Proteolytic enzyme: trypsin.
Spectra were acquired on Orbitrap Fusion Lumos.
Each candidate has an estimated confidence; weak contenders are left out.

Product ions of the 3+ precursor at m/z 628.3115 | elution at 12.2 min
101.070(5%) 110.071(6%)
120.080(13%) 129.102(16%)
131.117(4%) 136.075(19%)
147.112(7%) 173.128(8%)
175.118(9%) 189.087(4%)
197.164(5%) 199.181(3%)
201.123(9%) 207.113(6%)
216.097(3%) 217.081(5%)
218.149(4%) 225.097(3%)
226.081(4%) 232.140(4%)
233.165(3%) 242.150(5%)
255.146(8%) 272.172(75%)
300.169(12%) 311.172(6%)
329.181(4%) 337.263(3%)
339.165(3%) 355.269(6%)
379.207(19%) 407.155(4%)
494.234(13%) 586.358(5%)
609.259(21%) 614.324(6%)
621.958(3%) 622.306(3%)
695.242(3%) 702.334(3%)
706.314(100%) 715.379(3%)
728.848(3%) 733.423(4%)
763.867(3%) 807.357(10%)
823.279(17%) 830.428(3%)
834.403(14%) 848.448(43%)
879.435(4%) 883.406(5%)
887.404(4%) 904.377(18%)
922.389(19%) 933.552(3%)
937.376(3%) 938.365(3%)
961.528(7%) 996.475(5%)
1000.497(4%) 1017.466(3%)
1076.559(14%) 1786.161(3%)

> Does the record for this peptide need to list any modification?
No modifications to list.

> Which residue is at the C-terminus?
Residue: arginine (R).

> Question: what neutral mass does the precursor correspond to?
Neutral mass = 3 × (m/z − 1.00728) = 1881.913 Da.

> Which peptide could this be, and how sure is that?
KLLSSGFDIDTPDDFGR - confident

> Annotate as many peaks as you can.
y1 (175.118) | y2 (232.140) | y3 (379.207) | y4 (494.234) | y5 (609.259) | y6 (706.314) | y7 (807.357) | y8 (922.389) | b3 (355.269) | b6 (586.358) | b7 (733.423) | b8 (848.448) | b9 (961.528) | b10 (1076.559) | y8-H2O (904.377) | y9-H2O (1017.466) | b3-H2O (337.263) | precursor-H2O^3+ (622.306) | internal-LS-CO (173.128) | internal-DT-CO (189.087) | internal-LS (201.123) | internal-DT (217.081) | internal-SGFD (407.155) | immonium F (120.080)

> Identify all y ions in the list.
y1, y2, y3, y4, y5, y6, y7 and y8.

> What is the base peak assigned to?
The ion at m/z 706.314 is y6, corresponding to the last 6 residues (PDDFGR), charge 1+.